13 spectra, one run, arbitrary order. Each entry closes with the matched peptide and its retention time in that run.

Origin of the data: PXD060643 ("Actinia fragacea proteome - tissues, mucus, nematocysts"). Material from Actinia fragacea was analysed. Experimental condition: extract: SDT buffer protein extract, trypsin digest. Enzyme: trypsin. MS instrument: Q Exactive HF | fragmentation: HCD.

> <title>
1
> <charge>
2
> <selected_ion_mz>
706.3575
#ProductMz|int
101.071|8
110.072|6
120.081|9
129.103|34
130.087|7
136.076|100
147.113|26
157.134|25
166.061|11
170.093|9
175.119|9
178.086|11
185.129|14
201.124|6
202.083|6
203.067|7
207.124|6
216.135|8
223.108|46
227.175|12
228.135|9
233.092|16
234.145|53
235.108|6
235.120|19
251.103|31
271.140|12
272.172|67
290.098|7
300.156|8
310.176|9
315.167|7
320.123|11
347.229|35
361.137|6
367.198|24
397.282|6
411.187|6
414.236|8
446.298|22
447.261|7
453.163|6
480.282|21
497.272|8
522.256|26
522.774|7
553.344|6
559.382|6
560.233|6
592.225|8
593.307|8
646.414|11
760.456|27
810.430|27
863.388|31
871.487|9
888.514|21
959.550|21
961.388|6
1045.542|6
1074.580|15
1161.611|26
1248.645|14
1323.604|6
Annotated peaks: 147.113 is y1, 234.145 is y2, 347.229 is y3, 446.298 is y4, 559.382 is y5, 646.414 is y6, 760.456 is y7, 888.514 is y8, 959.550 is y9, 480.282 is y9^2, 1074.580 is y10, 1161.611 is y11, 1248.645 is y12, 251.103 is b2, 453.163 is b4, 129.103 is y1-H2O, 130.087 is y1-NH3, 216.135 is y2-H2O, 871.487 is y8-NH3, 233.092 is b2-H2O, 320.123 is b3-H2O, 223.108 is a2, 201.124 is int(SL), 202.083 is int(NS), 203.067 is int(SD), 290.098 is int(SSD), 315.167 is int(NSL), 361.137 is int(SSDA), 414.236 is int(NSLV), 101.071 is immonium Q, 136.076 is immonium Y
Call: YSSDAQNSLVISK
Certainty: very high
Eluted at 30.0 min

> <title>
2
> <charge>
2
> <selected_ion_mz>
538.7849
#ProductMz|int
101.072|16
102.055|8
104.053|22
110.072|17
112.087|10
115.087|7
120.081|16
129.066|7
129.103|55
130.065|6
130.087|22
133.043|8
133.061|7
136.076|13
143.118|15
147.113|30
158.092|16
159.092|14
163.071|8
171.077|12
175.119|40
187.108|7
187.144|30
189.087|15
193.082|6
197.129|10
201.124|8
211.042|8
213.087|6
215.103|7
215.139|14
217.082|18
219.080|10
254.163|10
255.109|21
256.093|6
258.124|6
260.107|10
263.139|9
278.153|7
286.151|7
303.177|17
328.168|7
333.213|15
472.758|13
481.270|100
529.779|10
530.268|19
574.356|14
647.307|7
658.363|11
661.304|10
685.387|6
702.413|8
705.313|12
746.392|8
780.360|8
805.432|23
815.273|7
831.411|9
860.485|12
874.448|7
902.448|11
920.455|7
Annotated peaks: 175.119 is y1, 303.177 is y3, 658.363 is y6, 805.432 is y7, 481.270 is y8^2, 661.304 is b5, 831.411 is b7, 902.448 is b8, 158.092 is y1-NH3, 286.151 is y3-NH3, 472.758 is y8-NH3^2, 255.109 is b2-NH3, 874.448 is a8, 529.779 is precursor-H2O^2, 530.268 is precursor-NH3^2, 101.072 is immonium Q, 112.087 is immonium R-NH3, 120.081 is immonium F
Call: DRFQNIGAR
Certainty: very high
Eluted at 17.1 min

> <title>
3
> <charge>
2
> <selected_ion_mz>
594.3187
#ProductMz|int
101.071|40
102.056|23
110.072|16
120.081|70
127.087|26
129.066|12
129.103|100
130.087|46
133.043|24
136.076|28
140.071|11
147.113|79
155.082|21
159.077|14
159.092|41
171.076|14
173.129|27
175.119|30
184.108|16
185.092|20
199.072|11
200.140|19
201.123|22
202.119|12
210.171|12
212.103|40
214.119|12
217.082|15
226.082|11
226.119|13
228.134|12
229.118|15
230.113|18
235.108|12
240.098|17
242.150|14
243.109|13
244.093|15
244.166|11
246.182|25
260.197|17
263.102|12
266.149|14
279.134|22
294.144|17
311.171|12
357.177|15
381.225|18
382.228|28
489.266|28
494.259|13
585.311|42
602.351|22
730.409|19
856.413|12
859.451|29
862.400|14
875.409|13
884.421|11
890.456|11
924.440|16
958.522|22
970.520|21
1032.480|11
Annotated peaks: 147.113 is y1, 246.182 is y2, 489.266 is y4, 602.351 is y5, 730.409 is y6, 859.451 is y7, 958.522 is y8, 230.113 is b2, 129.103 is y1-H2O, 130.087 is y1-NH3, 212.103 is b2-H2O, 311.171 is b3-H2O, 924.440 is b8-H2O, 101.071 is a1, 202.119 is a2, 585.311 is precursor-H2O^2, 357.177 is int(VEQ), 102.056 is immonium E
Call: QTVEQLNEVK
Certainty: very high
Eluted at 22.9 min

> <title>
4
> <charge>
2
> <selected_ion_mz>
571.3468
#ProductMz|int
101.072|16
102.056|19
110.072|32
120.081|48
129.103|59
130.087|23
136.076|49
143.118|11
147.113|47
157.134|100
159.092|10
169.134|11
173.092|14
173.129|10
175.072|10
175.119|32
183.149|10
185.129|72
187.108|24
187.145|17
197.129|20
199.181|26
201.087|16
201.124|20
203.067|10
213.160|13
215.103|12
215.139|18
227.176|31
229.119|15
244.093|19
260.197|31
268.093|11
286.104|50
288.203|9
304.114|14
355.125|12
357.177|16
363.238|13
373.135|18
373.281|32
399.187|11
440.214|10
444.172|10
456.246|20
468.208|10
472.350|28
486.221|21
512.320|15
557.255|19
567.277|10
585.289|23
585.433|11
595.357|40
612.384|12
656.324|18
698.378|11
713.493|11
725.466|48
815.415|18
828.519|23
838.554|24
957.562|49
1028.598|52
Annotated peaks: 147.113 is y1, 260.197 is y2, 373.281 is y3, 472.350 is y4, 585.433 is y5, 713.493 is y6, 828.519 is y7, 957.562 is y8, 1028.598 is y9, 185.129 is b2, 557.255 is b5, 129.103 is y1-H2O, 130.087 is y1-NH3, 157.134 is a2, 355.125 is int(EDQ-H2O), 357.177 is int(DQI), 373.135 is int(EDQ), 444.172 is int(AEDQ), 456.246 is int(DQIV), 486.221 is int(EDQI), 101.072 is immonium Q, 102.056 is immonium E
Call: IAEDQIVILK
Certainty: very high
Eluted at 47.5 min

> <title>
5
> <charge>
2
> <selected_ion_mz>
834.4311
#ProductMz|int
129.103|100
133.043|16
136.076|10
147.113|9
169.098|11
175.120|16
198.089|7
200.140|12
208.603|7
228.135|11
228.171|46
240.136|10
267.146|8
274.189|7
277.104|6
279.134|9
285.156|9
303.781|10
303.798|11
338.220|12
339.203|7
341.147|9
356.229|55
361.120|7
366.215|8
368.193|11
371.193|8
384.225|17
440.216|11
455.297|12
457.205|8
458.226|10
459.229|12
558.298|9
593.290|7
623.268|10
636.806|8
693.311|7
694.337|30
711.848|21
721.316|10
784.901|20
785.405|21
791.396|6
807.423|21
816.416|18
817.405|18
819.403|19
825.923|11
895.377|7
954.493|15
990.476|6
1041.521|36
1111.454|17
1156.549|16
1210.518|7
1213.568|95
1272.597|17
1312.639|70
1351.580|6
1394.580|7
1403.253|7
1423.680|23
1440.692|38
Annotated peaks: 175.120 is y1, 593.290 is y5, 694.337 is y6, 807.423 is y7, 954.493 is y8, 1041.521 is y9, 1156.549 is y10, 1213.568 is y11, 1312.639 is y12, 1440.692 is y13, 784.901 is y14^2, 228.171 is b2, 356.229 is b3, 455.297 is b4, 1423.680 is y13-NH3, 711.848 is y13-H2O^2, 338.220 is b3-H2O, 339.203 is b3-NH3, 825.923 is precursor-NH3^2, 200.140 is int(QV-CO), 228.135 is int(QV), 285.156 is int(QVG), 785.405 is y14^2 13C
Call: VKQVGDSFITTETSR
Certainty: high
Eluted at 29.4 min

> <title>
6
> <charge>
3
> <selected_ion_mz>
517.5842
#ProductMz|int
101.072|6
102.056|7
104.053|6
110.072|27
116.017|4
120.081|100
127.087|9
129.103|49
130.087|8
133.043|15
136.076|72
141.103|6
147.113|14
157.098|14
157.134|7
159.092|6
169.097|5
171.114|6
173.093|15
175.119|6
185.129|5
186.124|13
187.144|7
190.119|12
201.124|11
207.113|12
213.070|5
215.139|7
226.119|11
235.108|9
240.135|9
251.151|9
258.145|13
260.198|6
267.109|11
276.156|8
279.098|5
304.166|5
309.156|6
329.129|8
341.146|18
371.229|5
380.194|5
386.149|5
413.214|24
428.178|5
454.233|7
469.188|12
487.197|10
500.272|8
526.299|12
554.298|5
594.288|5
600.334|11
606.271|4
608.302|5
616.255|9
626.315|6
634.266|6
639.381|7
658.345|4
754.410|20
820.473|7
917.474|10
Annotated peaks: 147.113 is y1, 276.156 is y2, 413.214 is y3, 207.113 is y3^2, 526.299 is y4, 639.381 is y5, 754.410 is y6, 917.474 is y7, 329.129 is b3, 386.149 is b4, 487.197 is b5, 634.266 is b6, 129.103 is y1-H2O, 130.087 is y1-NH3, 258.145 is y2-H2O, 469.188 is b5-H2O, 616.255 is b6-H2O, 133.043 is a1, 606.271 is a6, 141.103 is int(PA-CO), 169.097 is int(PA), 226.119 is int(PAG), 251.151 is int(LH), 267.109 is int(HE), 279.098 is int(YD), 380.194 is int(LHE), 102.056 is immonium E, 110.072 is immonium H, 120.081 is immonium F, 136.076 is immonium Y
Call: C[Carbamidomethyl]PAGTFYDLLHEK
Certainty: very high
Eluted at 52.8 min

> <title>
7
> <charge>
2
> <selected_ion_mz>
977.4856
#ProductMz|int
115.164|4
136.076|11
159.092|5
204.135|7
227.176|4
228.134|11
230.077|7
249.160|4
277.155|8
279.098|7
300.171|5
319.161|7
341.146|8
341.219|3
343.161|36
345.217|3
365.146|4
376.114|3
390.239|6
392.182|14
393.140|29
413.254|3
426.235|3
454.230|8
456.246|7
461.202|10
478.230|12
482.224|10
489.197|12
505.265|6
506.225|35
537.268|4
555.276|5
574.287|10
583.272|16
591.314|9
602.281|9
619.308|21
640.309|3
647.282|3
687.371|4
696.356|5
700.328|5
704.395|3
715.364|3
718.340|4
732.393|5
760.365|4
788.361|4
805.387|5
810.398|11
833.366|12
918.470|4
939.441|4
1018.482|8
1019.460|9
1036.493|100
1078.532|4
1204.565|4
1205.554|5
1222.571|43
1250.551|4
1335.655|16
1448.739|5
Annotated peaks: 204.135 is y2, 319.161 is y3, 482.224 is y4, 583.272 is y5, 696.356 is y6, 810.398 is y7, 939.441 is y8, 1036.493 is y9, 1222.571 is y10, 1335.655 is y11, 1448.739 is y12, 228.134 is b2, 343.161 is b3, 506.225 is b4, 619.308 is b5, 732.393 is b6, 918.470 is b7, 1018.482 is y9-H2O, 1019.460 is y9-NH3, 1204.565 is y10-H2O, 1205.554 is y10-NH3, 489.197 is b4-NH3, 602.281 is b5-NH3, 715.364 is b6-NH3, 478.230 is a4, 591.314 is a5, 704.395 is a6, 227.176 is int(LL), 230.077 is int(ND), 249.160 is int(YL-CO), 277.155 is int(YL), 279.098 is int(DY), 300.171 is int(LW), 341.146 is int(PEN), 390.239 is int(YLL), 392.182 is int(DYL), 393.140 is int(NDY), 413.254 is int(LLW), 454.230 is int(PENL), 505.265 is int(DYLL), 555.276 is int(PENLT), 718.340 is int(PENLTY), 136.076 is immonium Y, 159.092 is immonium W
Call: INDYLLWPENLTYDGK
Certainty: very high
Eluted at 74.7 min

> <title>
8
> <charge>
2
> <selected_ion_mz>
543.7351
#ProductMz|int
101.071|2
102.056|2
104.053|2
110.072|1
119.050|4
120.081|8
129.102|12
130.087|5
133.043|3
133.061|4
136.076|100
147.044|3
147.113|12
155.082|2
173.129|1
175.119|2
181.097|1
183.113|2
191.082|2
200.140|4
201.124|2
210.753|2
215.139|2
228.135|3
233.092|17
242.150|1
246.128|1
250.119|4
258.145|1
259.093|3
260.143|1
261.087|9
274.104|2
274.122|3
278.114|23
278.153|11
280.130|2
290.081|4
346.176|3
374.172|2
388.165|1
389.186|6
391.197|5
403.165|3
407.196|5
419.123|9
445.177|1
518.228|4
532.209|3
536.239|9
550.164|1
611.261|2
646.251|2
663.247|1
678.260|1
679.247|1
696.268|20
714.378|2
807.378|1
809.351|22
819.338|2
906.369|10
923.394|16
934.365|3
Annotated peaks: 147.113 is y1, 278.153 is y2, 407.196 is y3, 536.239 is y4, 696.268 is y5, 809.351 is y6, 923.394 is y7, 278.114 is b2, 391.197 is b3, 129.102 is y1-H2O, 130.087 is y1-NH3, 260.143 is y2-H2O, 389.186 is y3-H2O, 518.228 is y4-H2O, 678.260 is y5-H2O, 679.247 is y5-NH3, 906.369 is y7-NH3, 261.087 is b2-NH3, 374.172 is b3-NH3, 663.247 is b5-NH3, 250.119 is a2, 200.140 is int(NL-CO), 228.135 is int(NL), 246.128 is int(LC[Carbamidomethyl]-CO), 259.093 is int(EE), 274.122 is int(LC[Carbamidomethyl]), 290.081 is int(C[Carbamidomethyl]E), 388.165 is int(NLC[Carbamidomethyl]), 403.165 is int(LC[Carbamidomethyl]E), 419.123 is int(C[Carbamidomethyl]EE), 532.209 is int(LC[Carbamidomethyl]EE), 550.164 is int(C[Carbamidomethyl]EEM), 102.056 is immonium E, 104.053 is immonium M, 133.043 is immonium C(cam), 136.076 is immonium Y
Call: YNLC[Carbamidomethyl]EEMK
Certainty: very high
Eluted at 30.0 min

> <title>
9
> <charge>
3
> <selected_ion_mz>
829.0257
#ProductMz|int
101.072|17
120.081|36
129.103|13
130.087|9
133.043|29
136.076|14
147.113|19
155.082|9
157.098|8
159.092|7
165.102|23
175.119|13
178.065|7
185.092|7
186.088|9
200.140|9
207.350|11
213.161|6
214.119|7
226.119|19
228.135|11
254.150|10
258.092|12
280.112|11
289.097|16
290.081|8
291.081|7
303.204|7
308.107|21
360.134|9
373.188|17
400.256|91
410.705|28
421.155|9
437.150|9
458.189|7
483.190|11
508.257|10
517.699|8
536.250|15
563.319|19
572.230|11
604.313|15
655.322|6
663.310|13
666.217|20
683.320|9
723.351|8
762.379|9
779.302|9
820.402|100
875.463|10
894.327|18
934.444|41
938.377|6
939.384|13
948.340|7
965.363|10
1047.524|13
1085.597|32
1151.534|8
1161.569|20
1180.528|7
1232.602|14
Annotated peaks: 147.113 is y1, 303.204 is y3, 400.256 is y4, 563.319 is y5, 723.351 is y6, 820.402 is y7, 410.705 is y7^2, 934.444 is y8, 1047.524 is y9, 1161.569 is y10, 1232.602 is y11, 308.107 is b2, 437.150 is b3, 666.217 is b5, 779.302 is b6, 894.327 is b7, 965.363 is b8, 129.103 is y1-H2O, 130.087 is y1-NH3, 948.340 is b8-NH3, 280.112 is a2, 155.082 is int(PG), 157.098 is int(GV), 186.088 is int(AN), 200.140 is int(NL-CO), 228.135 is int(NL), 254.150 is int(PGV), 258.092 is int(PC[Carbamidomethyl]), 289.097 is int(C[Carbamidomethyl]Q), 290.081 is int(C[Carbamidomethyl]E), 360.134 is int(AC[Carbamidomethyl]Q), 421.155 is int(PC[Carbamidomethyl]Y), 458.189 is int(NDLD), 101.072 is immonium Q, 120.081 is immonium F, 133.043 is immonium C(cam), 136.076 is immonium Y
Call: FC[Carbamidomethyl]ENDLDAC[Carbamidomethyl]QANLNPC[Carbamidomethyl]YPGVK
Certainty: very high
Eluted at 53.3 min

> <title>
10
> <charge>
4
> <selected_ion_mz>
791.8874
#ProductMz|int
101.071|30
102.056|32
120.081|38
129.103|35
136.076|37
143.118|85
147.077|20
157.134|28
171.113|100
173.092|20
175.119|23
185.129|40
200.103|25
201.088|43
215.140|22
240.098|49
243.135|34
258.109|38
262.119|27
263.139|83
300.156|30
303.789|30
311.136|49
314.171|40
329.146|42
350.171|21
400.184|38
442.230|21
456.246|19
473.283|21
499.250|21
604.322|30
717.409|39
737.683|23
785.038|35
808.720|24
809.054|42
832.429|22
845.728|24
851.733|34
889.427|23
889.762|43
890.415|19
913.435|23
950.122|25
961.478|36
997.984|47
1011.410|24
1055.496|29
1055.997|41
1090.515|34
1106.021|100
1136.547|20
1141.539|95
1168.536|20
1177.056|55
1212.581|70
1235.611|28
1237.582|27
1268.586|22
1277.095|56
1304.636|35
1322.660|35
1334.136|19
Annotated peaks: 175.119 is y1, 473.283 is y4, 604.322 is y5, 717.409 is y6, 832.429 is y7, 961.478 is y8, 1090.515 is y9, 1237.582 is y10, 997.984 is y17^2, 1055.496 is y18^2, 1106.021 is y19^2, 737.683 is y19^3, 1141.539 is y20^2, 1177.056 is y21^2, 785.038 is y21^3, 1212.581 is y22^2, 808.720 is y22^3, 1277.095 is y23^2, 851.733 is y23^3, 889.427 is y24^3, 171.113 is b2, 300.156 is b3, 499.250 is b5, 1168.536 is y21-NH3^2, 1268.586 is y23-NH3^2, 143.118 is a2, 157.134 is int(AL-CO), 173.092 is int(AT), 185.129 is int(AL), 200.103 is int(QA), 201.088 is int(AE), 215.140 is int(LE-CO), 240.098 is int(EQ-H2O), 243.135 is int(LE), 258.109 is int(EQ), 311.136 is int(AEQ-H2O), 314.171 is int(ALE), 329.146 is int(AEQ), 400.184 is int(AEQA), 442.230 is int(EQAL), 101.071 is immonium Q, 102.056 is immonium E, 120.081 is immonium F, 809.054 is y22^3 13C, 889.762 is y24^3 13C, 1055.997 is y18^2 13C
Call: VAEQALEAAATDNSGNKEKFEEDLMNIAR
Certainty: very high
Eluted at 61.1 min

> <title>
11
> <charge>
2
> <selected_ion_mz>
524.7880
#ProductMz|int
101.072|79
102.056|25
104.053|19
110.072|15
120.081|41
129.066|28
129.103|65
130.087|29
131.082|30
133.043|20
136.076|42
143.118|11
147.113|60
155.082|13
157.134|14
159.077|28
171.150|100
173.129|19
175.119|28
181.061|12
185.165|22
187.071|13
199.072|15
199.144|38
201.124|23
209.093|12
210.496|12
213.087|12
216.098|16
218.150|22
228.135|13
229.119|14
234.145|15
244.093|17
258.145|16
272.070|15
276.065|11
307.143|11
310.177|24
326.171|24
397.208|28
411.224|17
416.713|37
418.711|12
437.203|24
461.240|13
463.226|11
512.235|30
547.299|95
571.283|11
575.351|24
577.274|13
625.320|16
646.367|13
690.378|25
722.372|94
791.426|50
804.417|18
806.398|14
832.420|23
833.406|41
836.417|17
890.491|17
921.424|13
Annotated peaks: 147.113 is y1, 234.145 is y2, 397.208 is y3, 512.235 is y4, 625.320 is y5, 722.372 is y6, 199.144 is b2, 129.103 is y1-H2O, 130.087 is y1-NH3, 832.420 is y7-H2O, 833.406 is y7-NH3, 416.713 is y7-H2O^2, 310.177 is b3-NH3, 171.150 is a2, 326.171 is int(PLD), 101.072 is immonium Q, 136.076 is immonium Y
Call: VVQPLDYSK
Certainty: very high
Eluted at 28.8 min

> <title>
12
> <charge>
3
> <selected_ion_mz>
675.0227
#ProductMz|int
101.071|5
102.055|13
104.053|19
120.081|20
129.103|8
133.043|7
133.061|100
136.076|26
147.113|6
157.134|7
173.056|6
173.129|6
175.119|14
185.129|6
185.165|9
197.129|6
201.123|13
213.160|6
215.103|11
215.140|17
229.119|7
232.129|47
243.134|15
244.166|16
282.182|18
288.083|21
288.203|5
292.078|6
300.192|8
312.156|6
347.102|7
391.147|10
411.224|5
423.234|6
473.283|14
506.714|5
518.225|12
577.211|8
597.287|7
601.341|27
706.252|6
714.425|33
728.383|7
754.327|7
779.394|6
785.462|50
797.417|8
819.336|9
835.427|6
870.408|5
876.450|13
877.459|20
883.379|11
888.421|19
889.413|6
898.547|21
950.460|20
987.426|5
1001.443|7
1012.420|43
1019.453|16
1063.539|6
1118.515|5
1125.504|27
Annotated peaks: 175.119 is y1, 288.203 is y2, 473.283 is y4, 601.341 is y5, 714.425 is y6, 785.462 is y7, 898.547 is y8, 423.234 is b4, 883.379 is b8, 1012.420 is b9, 506.714 is b9^2, 1125.504 is b10, 101.071 is immonium Q, 102.055 is immonium E
Call: ATHLSEDEELLALQNALR
Certainty: very high
Eluted at 62.6 min

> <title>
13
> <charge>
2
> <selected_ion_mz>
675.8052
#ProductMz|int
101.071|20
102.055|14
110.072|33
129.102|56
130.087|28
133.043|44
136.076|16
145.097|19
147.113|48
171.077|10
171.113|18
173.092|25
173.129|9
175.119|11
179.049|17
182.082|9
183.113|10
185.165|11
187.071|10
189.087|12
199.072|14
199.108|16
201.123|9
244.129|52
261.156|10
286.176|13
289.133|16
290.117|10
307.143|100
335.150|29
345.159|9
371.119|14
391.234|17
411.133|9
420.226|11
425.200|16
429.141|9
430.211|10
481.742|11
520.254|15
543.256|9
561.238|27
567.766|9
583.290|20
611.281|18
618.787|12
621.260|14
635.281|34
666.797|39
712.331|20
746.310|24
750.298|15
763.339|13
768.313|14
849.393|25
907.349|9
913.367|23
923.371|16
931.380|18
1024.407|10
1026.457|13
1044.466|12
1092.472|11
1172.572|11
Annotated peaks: 147.113 is y1, 307.143 is y2, 420.226 is y3, 583.290 is y4, 712.331 is y5, 849.393 is y6, 425.200 is y6^2, 481.742 is y7^2, 567.766 is y9^2, 611.281 is y10^2, 768.313 is b7, 931.380 is b8, 1044.466 is b9, 129.102 is y1-H2O, 130.087 is y1-NH3, 289.133 is y2-H2O, 290.117 is y2-NH3, 199.072 is b2-H2O, 371.119 is b4-H2O, 621.260 is b6-H2O, 913.367 is b8-H2O, 1026.457 is b9-H2O, 102.055 is a1, 189.087 is a2, 666.797 is precursor-H2O^2, 543.256 is int(LHEY), 110.072 is immonium H, 133.043 is immonium C(cam), 136.076 is immonium Y
Call: ESGDLHEYIC[Carbamidomethyl]K
Certainty: very high
Eluted at 26.2 min